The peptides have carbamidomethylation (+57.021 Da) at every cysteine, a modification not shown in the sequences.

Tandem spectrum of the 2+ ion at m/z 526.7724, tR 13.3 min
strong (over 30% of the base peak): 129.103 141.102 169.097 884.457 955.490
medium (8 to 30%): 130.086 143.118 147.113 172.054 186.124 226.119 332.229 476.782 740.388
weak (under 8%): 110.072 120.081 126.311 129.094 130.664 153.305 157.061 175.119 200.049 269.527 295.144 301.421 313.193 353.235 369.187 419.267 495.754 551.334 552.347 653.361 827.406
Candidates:
1) PAGSSSSFGKK (prob. 99%)
Calculated monoisotopic mass: 1051.5298 Da; Mass error: +0.4 ppm; Explained intensity: 79%; Backbone bonds with an ion: 7 of 10; Protein: Small ribosomal subunit protein uS17z (RPS11A, P16181); Taxon: Arabidopsis thaliana; Neutral mass: 1051.530 Da; Residues whose order the peaks leave open: S6-F8, G9-K10
What each peak is: 120.081 (imm. F), 129.103 (y1-H2O), 130.086 (y1-NH3), 141.102 (a2), 147.113 (y1), 169.097 (b2), 186.124 (int. GK), 226.119 (b3), 295.144 (b4-H2O), 332.229 (y3), 653.361 (y6), 740.388 (y7), 884.457 (y9), 955.490 (y10)

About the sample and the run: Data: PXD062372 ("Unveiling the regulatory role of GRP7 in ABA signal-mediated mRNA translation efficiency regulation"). Species: Arabidopsis thaliana. Conditions of this sample: material: seedlings, 3 days old; strain: Col-0; genotype: pACTIN2::FLAG-eL18y transgenic; extract: anti-FLAG immunoprecipitate; method: in-gel digest, nanoLC-MS/MS Q Exactive. Proteolysis was carried out with trypsin. Ions fragmented via HCD.